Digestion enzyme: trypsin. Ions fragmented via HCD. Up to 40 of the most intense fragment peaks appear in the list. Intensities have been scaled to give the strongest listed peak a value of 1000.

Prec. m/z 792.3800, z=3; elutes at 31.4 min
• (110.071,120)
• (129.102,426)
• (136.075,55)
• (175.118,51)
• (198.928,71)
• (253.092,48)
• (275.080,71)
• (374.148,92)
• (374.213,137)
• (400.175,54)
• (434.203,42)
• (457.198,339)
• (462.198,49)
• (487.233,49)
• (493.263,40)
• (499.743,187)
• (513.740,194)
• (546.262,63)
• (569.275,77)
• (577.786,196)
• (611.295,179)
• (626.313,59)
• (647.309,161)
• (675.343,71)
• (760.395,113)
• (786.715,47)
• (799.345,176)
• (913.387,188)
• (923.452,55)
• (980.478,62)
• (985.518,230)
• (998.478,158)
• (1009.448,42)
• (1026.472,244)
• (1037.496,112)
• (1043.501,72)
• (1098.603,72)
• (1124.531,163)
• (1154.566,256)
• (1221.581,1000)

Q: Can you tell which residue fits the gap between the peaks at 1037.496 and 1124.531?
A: The residue matching the gap of 87.035 is serine (S), residue mass 87.032.

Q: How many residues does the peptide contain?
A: 21 residues long.

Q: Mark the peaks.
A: y1 (175.118), y3 (374.213), y5 (546.262), y6 (647.309), y7 (760.395), y8 (923.452), y9 (980.478), y10 (1037.496), y11 (1124.531), y12 (1221.581), y12++ (611.295), y13++ (675.343), b2 (253.092), b6 (799.345), b6++ (400.175), b7 (913.387), b7++ (457.198), b8 (1026.472), b8++ (513.740), b9 (1154.566), b9++ (577.786), b10++ (626.313), b8-NH3 (1009.448), b9-NH3++ (569.275), a8 (998.478), prec-NH3+++ (786.715), internal-PSGGY (462.198), immonium H (110.071), immonium Y (136.075)

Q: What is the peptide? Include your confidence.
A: HDRQFDNLKPSGGYITGDQAR, probability 90%

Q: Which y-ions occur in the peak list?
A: y1, y3, y5, y6, y7, y8, y9, y10, y11, y12 and y13.

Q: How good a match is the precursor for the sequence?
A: The error is -9.8 ppm, given a calculated m/z of 792.3877.

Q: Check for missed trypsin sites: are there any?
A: The peptide has 1, after R3.